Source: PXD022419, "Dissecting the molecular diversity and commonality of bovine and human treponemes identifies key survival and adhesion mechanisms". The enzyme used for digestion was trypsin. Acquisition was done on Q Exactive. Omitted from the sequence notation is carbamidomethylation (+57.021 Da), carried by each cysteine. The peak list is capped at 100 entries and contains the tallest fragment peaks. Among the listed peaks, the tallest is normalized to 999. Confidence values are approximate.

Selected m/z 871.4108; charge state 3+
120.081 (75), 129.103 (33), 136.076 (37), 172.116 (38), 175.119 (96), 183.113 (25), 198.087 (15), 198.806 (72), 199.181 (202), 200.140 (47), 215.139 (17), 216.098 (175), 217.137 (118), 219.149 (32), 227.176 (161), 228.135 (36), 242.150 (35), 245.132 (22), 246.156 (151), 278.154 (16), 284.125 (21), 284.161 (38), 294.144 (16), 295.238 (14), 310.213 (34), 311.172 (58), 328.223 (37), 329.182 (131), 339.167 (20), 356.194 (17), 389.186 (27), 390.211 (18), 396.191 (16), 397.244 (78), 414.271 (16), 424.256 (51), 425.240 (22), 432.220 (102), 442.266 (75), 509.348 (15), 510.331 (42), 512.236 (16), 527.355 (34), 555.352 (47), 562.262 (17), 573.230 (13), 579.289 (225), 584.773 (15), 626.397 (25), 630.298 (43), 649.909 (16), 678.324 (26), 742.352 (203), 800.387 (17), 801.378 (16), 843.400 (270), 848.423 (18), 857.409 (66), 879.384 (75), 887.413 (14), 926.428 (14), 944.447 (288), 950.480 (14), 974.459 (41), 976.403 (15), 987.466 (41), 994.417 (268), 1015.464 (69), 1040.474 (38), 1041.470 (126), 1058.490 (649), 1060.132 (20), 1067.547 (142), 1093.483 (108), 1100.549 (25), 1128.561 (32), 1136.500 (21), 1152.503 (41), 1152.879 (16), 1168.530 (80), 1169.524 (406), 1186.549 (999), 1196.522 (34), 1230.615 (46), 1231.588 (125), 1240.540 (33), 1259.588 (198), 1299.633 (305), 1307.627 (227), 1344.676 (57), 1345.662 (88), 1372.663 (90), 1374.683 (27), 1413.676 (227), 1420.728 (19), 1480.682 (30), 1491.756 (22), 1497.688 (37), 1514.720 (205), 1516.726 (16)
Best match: MIGCLDRPTSGAIFVDGENTAEMK
Match probability: 90%
PTMs: only the fixed ones
Share of listed intensity explained: 19%
Bond coverage: 8 of 23
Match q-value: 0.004
Source protein: ABC transporter ATP-binding protein (FUT82_12190, A0A0B7GUL2)
Residues: 52-75
Observed mass: 2611.211 Da
Residues the ladder does not order: M1-I2, G3-A12, G17-N19, T20-E22, M23-K24
Ion assignments: F immonium 120.081, y1-H2O 129.103, a2 217.137, b2 245.132, y2 278.154, y3-H2O 389.186, y5-NH3 562.262, y5 579.289, b12²⁺ 630.298, b13-NH3²⁺ 678.324, y8 879.384, b17-NH3²⁺ 887.413, b8-NH3 926.428, y9-H2O 976.403, y9 994.417, y10 1093.483, a12 1231.588, y11 1240.540, b12 1259.588, a13 1344.676, b13 1372.663